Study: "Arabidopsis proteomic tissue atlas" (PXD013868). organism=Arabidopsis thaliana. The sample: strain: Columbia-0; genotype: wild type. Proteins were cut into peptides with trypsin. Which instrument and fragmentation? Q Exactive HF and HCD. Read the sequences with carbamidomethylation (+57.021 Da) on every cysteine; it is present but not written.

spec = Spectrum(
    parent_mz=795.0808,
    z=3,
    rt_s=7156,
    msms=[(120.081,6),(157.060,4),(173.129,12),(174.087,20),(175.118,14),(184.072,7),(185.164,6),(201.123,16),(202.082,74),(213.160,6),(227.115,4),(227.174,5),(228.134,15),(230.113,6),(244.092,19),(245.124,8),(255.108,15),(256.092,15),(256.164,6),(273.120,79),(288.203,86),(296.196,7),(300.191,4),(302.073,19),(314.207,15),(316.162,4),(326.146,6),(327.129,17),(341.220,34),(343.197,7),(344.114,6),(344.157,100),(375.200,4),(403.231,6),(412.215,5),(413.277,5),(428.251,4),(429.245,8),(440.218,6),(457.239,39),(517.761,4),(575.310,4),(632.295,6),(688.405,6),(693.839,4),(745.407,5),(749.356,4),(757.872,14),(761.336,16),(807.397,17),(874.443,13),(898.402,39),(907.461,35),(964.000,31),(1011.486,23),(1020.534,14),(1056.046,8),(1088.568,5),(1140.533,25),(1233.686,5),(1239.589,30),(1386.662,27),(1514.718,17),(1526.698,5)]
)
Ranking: {"NSAAIISLVQFVEIHENDDLR": "99%"}
Molecular formula: C104H167N29O35; Calculated mass: 2382.2179 Da; Intensity explained: 92%; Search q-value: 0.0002; Observed mass: 2382.221 Da
Labelled peaks: 344.157 = b4+ | 288.203 = y2+ | 273.120 = b3+ | 202.082 = b2+ | 898.402 = y7+ | 457.239 = b5+ | 907.461 = y15++ | 341.220 = internal LVQ | 964.000 = y16++ | 1239.589 = y10+ | 1386.662 = y11+ | 1140.533 = y9+ | 1011.486 = y8+ | 174.087 = a2+ | 244.092 = internal EN | 327.129 = b4-NH3+ | 1514.718 = y12+ | 807.397 = y13++ | 201.123 = internal IS | 761.336 = y6+ | 228.134 = internal VQ | 255.108 = b3-H2O+ | 256.092 = b3-NH3+ | 314.207 = internal IIS | 175.118 = y1+ | 757.872 = y12++ | 1020.534 = y17++ | 173.129 = internal IS-CO | 245.124 = a3+ | 1056.046 = y18++ | 429.245 = a5+ | 296.196 = internal IIS-H2O | 343.197 = internal SAAI | 184.072 = b2-H2O+ | 213.160 = internal LV | 230.113 = internal SAA | 185.164 = internal LV-CO | 256.164 = internal AAI | 120.081 = imm. F | 440.218 = b5-NH3+ | 632.295 = y5+ | 403.231 = y3+ | 326.146 = b4-H2O+ | 227.174 = internal II | 413.277 = internal ISLV | 749.356 = y12-NH3++ | 375.200 = internal VQF | 300.191 = internal SLV | 693.839 = y11++ | 316.162 = a4+ | 428.251 = internal SLVQ